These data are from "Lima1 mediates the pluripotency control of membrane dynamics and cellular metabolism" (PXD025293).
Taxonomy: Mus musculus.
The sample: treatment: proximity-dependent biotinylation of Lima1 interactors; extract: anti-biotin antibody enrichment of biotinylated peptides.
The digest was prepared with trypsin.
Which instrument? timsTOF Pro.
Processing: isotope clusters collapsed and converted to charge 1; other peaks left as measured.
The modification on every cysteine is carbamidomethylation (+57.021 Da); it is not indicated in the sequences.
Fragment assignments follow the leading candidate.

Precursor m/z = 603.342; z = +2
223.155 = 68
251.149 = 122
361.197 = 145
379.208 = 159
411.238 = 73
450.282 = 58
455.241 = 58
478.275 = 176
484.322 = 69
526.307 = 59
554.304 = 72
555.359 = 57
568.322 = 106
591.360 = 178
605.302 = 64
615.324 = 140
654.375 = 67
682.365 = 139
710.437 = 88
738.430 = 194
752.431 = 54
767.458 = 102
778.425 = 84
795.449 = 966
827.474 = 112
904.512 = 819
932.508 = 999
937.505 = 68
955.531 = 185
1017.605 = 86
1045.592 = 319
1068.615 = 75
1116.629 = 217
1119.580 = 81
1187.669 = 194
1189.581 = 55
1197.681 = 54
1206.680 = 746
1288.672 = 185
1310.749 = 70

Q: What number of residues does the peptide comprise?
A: Number of residues: 11.

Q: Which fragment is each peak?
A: 411.238 -> y4, 615.324 -> y6 +FG, 827.474 -> y8 +VI, 955.531 -> y9 +Q, 1068.615 -> y10 +L, 251.149 -> b2 +HL, 379.208 -> b3 +Q, 478.275 -> b4 +V, 591.360 -> b5 +I, 738.430 -> b6 +F, 795.449 -> b7 +G, 932.508 -> b8 +H, 1045.592 -> b9 +L, 1116.629 -> b10 +A, 361.197 -> b3-H2O, 778.425 -> b7-NH3, 223.155 -> a2, 450.282 -> a4, 710.437 -> a6, 767.458 -> a7, 904.512 -> a8, 455.241 -> int. IFGH

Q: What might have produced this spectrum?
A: {"HLQVIFGHLAA": "99%"}

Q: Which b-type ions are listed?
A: b2, b3, b4, b5, b6, b7, b8, b9 and b10.

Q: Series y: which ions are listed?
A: y4, y6, y8, y9 and y10.

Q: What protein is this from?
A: Ubiquitin carboxyl-terminal hydrolase 9X (Usp9x, P70398), residues 1646 to 1656.